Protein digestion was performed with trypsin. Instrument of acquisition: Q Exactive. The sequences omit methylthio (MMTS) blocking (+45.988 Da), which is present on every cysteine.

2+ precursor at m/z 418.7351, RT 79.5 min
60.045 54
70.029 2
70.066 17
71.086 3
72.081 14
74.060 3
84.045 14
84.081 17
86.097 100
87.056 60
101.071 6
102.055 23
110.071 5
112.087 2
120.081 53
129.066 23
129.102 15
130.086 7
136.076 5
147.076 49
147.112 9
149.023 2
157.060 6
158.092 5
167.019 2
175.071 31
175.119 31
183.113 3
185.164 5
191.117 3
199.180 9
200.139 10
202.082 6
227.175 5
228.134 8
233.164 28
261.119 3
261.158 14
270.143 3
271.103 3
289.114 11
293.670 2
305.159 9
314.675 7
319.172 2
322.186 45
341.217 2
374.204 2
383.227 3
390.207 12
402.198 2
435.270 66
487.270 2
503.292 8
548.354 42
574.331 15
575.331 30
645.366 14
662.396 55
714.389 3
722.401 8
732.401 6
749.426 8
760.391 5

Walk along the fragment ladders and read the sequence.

The neutral mass of the precursor (m/z 418.7351, 2+) is 835.456 Da.

y fragments, read from the C-terminus, starting with one water and one proton (19.018):
y1 175.119: +156.101 = R
y2 322.186: +147.067 = F
y3 435.270: +113.084 = L/I
y4 548.354: +113.084 = L/I
y5 662.396: +114.042 = N
y6 749.426: +87.030 = S
Step from the final y ion to the whole peptide (MH+): 87.04 = S

b ions in order from the N-terminus, measured from a proton (1.007):
b2 175.071: +174.064 = a gap consistent with S + S
b3 289.114: +114.043 = N
b4 402.198: +113.084 = L/I
MH+ - H2O - last b ion: 416.25 = a stretch of undetermined residues

Matched peptide: SSNLLFR. Calculated mass: 835.455 Da. Telling L from I takes more than these masses.

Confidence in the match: 0.99
Peak labels:
mz,ion
60.045,a(1)
86.097,imm L/I
87.056,imm N
112.087,imm R-NH3
120.081,imm F
147.076,a(2)
157.060,b(2)-H2O
158.092,y(1)-NH3
175.071,b(2)
175.119,y(1)
199.180,int(LL-CO)
200.139,int(NL-CO)
202.082,int(SN)
227.175,int(LL)
228.134,int(NL)
233.164,int(LF-CO)
261.119,a(3)
261.158,int(LF)
271.103,b(3)-H2O
289.114,b(3)
305.159,y(2)-NH3
322.186,y(2)
341.217,int(NLL)
374.204,a(4)
402.198,b(4)
435.270,y(3)
548.354,y(4)
645.366,y(5)-NH3
662.396,y(5)
732.401,y(6)-NH3
749.426,y(6)